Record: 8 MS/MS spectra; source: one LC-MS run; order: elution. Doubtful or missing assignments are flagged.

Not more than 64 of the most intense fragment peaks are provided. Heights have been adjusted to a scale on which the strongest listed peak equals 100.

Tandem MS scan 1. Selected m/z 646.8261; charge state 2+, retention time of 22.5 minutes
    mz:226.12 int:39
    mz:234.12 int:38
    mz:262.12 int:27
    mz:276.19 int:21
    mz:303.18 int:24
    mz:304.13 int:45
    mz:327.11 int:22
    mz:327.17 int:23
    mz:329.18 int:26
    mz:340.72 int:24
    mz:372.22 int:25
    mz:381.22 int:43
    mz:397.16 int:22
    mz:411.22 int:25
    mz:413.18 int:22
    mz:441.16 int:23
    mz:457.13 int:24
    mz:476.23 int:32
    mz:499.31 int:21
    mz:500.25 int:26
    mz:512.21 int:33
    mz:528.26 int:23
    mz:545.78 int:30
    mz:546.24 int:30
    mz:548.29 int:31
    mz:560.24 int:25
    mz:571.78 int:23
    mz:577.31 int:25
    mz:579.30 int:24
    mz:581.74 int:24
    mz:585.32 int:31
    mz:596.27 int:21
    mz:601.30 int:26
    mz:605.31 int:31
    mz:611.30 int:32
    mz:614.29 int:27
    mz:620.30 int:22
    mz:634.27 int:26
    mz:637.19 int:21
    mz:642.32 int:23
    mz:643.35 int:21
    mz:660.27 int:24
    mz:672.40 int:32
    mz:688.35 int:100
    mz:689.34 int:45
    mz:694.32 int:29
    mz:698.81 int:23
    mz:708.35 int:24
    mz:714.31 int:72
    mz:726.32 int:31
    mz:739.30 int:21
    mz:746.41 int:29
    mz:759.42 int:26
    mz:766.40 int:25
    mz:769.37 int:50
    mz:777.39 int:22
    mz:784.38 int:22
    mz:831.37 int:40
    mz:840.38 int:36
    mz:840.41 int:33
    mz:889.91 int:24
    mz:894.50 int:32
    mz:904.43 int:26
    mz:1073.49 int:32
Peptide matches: no peptide assigned

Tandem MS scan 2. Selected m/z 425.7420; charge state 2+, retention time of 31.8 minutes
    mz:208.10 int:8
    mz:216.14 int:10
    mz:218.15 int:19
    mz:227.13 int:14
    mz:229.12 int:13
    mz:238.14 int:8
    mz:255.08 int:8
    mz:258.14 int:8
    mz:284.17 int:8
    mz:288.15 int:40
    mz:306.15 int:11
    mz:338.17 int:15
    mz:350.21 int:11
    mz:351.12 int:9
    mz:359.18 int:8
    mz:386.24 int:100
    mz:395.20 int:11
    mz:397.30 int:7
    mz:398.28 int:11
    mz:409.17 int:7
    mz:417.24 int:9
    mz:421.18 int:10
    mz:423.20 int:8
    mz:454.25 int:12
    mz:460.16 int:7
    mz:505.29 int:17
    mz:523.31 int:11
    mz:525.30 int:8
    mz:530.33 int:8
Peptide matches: unidentified

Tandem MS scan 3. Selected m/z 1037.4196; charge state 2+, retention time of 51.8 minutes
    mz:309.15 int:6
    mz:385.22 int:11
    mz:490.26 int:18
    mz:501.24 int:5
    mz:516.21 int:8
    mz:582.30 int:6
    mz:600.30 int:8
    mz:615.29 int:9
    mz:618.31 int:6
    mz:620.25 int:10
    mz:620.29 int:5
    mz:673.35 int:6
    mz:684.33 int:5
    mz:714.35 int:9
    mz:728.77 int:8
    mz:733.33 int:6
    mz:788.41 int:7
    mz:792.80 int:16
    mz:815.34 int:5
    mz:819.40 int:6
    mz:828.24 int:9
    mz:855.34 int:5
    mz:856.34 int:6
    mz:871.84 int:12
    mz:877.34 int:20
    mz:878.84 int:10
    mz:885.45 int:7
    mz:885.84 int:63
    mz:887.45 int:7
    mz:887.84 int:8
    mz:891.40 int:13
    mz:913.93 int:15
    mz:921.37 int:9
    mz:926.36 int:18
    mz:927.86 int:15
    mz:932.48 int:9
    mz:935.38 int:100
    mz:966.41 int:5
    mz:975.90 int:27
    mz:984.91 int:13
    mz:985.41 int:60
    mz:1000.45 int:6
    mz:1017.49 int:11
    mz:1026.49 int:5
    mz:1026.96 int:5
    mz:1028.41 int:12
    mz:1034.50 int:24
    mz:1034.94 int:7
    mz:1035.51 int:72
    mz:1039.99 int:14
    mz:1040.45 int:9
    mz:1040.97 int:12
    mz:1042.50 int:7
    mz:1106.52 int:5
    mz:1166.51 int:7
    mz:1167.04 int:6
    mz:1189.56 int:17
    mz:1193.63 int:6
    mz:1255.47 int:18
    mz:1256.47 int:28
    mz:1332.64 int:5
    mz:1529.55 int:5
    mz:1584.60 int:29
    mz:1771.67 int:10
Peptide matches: no confident match

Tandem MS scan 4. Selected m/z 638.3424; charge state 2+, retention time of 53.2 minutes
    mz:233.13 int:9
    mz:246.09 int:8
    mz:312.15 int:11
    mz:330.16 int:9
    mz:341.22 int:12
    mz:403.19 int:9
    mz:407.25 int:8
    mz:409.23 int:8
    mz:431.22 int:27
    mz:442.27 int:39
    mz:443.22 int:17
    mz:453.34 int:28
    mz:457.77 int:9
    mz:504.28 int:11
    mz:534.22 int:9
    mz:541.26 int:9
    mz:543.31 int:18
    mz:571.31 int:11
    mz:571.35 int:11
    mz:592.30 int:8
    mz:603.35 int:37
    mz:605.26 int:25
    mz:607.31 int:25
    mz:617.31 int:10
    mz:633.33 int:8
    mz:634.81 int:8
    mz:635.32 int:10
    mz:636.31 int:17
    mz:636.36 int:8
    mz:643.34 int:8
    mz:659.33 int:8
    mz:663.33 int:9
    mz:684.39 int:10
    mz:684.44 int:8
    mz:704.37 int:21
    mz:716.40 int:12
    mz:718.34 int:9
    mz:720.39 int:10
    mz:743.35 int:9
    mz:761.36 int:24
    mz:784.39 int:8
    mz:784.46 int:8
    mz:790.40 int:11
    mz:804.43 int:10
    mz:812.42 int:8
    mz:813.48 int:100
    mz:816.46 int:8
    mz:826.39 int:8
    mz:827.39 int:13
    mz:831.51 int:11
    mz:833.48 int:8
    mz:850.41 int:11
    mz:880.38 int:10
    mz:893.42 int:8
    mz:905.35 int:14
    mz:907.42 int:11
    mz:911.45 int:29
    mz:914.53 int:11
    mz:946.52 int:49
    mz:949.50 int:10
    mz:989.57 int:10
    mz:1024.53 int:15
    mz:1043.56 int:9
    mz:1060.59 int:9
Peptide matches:
- (+42.01)-STVYVLEPPTK (confidence 0.45)
Labelled peaks: 312.15 [b3-H2O], 330.16 [b3], 442.27 [y4], 571.31 [y5], 592.30 [b5], 684.39 [y6], 946.52 [y8]

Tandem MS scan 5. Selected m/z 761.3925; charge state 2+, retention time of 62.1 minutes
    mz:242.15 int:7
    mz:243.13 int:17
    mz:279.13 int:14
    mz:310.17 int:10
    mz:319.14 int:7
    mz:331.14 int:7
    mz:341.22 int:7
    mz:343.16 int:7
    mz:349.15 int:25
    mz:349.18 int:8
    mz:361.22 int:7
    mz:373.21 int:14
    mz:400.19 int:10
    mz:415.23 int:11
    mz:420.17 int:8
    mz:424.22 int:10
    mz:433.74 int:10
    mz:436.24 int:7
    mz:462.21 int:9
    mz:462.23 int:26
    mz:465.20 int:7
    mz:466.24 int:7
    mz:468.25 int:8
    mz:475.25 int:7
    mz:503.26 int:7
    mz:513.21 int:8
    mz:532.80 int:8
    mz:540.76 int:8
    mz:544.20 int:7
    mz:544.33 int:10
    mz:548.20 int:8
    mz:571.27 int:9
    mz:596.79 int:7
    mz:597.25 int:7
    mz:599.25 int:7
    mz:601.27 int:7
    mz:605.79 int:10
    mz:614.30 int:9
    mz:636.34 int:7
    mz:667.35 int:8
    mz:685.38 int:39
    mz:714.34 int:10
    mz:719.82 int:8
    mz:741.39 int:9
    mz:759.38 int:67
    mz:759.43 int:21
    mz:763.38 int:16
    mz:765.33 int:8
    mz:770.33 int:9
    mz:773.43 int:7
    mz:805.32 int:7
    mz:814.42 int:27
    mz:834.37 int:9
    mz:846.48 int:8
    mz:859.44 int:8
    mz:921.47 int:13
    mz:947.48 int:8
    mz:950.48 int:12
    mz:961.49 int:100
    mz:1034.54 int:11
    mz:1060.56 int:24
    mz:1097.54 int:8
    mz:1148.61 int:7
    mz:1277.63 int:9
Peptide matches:
- FSNLVFEPLWNR (confidence 0.85)
Modifications: none; Chemical formula: C73H104N18O18; Calculated monoisotopic mass: 1520.7776 Da; Mass error: -4.7 ppm
Labelled peaks: 331.14 [b3-H2O], 349.15 [b3], 462.23 [b4], 475.25 [y3], 685.38 [y5], 814.42 [y6], 961.49 [y7], 1060.56 [y8]

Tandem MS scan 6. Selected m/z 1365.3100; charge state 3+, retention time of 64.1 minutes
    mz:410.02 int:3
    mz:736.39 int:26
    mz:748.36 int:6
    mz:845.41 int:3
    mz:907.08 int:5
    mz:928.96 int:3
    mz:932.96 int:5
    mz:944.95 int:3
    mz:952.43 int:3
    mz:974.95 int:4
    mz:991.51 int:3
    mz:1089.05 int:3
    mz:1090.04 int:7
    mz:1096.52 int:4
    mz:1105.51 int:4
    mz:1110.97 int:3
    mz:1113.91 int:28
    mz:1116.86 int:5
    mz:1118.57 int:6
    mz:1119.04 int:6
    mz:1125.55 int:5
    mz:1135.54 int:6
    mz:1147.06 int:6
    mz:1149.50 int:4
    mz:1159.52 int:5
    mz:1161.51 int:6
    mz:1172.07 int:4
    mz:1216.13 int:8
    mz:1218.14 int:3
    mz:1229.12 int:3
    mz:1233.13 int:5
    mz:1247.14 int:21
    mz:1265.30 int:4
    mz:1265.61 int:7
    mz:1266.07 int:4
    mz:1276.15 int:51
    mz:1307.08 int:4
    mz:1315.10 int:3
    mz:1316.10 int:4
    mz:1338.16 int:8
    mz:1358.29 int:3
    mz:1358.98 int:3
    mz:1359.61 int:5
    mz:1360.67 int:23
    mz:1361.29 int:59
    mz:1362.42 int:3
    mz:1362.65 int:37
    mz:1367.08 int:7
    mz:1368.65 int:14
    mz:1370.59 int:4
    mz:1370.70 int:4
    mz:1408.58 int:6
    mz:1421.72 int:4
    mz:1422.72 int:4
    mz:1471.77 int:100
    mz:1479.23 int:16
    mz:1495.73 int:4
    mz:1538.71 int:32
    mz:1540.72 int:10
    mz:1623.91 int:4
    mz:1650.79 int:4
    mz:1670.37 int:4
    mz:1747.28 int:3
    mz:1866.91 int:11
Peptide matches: unidentified

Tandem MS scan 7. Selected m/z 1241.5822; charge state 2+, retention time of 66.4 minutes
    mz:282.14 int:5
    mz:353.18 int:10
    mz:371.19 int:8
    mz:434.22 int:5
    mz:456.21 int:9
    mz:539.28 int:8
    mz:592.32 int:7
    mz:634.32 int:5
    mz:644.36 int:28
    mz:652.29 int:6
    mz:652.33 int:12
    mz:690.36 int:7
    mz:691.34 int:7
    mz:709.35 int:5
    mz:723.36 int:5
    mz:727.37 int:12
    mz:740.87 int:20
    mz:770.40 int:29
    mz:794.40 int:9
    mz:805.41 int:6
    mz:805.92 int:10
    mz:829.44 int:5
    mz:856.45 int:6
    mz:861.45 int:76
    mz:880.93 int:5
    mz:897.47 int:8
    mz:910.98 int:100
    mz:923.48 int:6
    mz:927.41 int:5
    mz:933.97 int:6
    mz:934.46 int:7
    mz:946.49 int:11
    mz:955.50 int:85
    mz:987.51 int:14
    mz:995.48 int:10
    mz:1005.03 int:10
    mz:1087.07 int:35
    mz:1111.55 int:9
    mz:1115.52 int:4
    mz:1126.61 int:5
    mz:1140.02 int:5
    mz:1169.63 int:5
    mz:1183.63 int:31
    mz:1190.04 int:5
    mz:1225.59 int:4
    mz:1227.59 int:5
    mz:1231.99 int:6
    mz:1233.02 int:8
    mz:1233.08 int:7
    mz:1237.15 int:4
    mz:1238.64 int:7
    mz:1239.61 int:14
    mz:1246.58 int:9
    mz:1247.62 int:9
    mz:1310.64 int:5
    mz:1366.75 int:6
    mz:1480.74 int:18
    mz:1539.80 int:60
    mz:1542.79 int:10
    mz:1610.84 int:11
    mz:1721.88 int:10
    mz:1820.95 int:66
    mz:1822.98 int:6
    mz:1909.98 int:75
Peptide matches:
- DM(+15.99)VAGVWSDDPALQLESTTQFR (confidence 0.60)
- DHGYDQDGDIHFLAVIHAM(+15.99)RR (confidence 0.15)
More than one peptide fits the precursor and some of the fragments.
Labelled peaks (top candidate): 634.32 [y5-H2O], 1233.08 [prec-NH3^2+]

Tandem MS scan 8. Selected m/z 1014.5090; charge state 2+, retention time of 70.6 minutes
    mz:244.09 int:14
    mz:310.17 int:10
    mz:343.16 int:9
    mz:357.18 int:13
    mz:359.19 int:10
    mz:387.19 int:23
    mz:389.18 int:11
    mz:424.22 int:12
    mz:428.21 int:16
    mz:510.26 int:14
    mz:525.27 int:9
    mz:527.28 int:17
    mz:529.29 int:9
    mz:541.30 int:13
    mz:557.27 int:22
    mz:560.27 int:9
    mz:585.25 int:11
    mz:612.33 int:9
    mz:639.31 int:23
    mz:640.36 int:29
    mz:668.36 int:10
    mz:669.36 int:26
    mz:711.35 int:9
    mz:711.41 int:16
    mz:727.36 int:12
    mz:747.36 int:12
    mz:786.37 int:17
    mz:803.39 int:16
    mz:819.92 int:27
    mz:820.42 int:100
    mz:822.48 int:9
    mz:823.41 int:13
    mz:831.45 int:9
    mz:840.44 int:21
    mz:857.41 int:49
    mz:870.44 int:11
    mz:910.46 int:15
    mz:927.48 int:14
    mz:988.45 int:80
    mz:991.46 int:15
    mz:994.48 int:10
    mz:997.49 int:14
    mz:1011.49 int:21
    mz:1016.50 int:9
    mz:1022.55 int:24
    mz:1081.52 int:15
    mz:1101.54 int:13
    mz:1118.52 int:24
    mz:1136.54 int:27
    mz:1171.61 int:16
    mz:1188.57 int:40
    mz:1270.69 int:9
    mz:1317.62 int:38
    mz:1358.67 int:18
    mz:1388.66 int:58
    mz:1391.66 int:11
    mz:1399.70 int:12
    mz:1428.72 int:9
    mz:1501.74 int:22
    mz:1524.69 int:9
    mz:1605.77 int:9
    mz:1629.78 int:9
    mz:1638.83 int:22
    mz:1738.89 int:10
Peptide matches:
- VAINEIAESIMAFNTNYK (confidence 0.99)
Modifications: none; Chemical formula: C90H142N22O29S; Calculated monoisotopic mass: 2027.0034 Da; Mass error: +0.0 ppm
Labelled peaks: 244.09 [internal NE], 310.17 [y2], 424.22 [y3], 428.21 [internal AINE], 510.26 [b5-NH3], 525.27 [y4], 527.28 [b5], 639.31 [y5], 640.36 [b6], 711.41 [b7], 786.37 [y6], 823.41 [b8-NH3], 840.44 [b8], 857.41 [y7], 910.46 [b9-NH3], 927.48 [b9], 988.45 [y8], 1022.55 [b10-H2O], 1101.54 [y9], 1171.61 [b11], 1188.57 [y10], 1317.62 [y11], 1388.66 [y12], 1501.74 [y13]
Likely co-fragmented peptide: DAVTPLAYLSYADQLEQK/2 at m/z 1013.01, with 387.19 [b4], 668.36 [b7], 994.48 [y8], 1081.52 [y9], 1638.83 [y14]

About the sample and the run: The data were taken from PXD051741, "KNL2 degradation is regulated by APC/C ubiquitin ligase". Biological source: Arabidopsis thaliana. The sample: extract: IgG bead affinity purification, in-gel tryptic digest. The protein sample was treated with trypsin for digestion. Spectrometer: maXis.